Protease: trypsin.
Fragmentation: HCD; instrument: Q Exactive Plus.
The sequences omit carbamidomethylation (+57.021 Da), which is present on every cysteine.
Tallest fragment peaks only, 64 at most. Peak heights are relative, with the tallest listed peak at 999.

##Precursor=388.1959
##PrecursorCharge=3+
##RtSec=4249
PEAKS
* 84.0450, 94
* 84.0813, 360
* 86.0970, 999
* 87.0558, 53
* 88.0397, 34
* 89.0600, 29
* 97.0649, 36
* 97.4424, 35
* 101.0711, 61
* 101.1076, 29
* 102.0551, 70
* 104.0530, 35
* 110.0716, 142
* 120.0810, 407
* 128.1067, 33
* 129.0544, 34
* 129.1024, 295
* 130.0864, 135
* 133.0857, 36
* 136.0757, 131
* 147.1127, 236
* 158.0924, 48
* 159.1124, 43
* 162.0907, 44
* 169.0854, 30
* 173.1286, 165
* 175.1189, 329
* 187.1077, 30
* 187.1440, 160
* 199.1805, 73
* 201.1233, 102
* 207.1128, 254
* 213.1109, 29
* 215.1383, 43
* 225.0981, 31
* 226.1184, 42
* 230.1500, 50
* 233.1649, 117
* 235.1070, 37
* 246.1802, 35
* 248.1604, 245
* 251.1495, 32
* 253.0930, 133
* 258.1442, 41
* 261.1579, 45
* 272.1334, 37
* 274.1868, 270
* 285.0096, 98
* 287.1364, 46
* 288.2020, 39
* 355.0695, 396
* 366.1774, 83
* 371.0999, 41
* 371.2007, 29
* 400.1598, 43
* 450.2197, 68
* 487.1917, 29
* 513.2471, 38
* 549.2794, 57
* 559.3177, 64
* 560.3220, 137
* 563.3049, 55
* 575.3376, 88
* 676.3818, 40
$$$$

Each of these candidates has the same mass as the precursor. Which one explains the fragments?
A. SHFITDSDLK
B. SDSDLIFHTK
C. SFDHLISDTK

Choose C, SFDHLISDTK.

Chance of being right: 99%
Assigned peaks: 84.08 = Imm-K-NH3, 86.10 = Imm-L/I, 88.04 = Imm-D, 101.11 = Imm-K, 110.07 = Imm-H, 120.08 = Imm-F, 129.10 = y1-H2O, 130.09 = y1-NH3, 147.11 = y1, 207.11 = a2, 230.15 = y2-H2O, 235.11 = b2, 248.16 = y2, 366.18 = internal-DHL, 400.16 = internal-FDH, 450.22 = y4, 487.19 = b4, 513.25 = internal-FDHL, 563.30 = y5, 676.38 = y6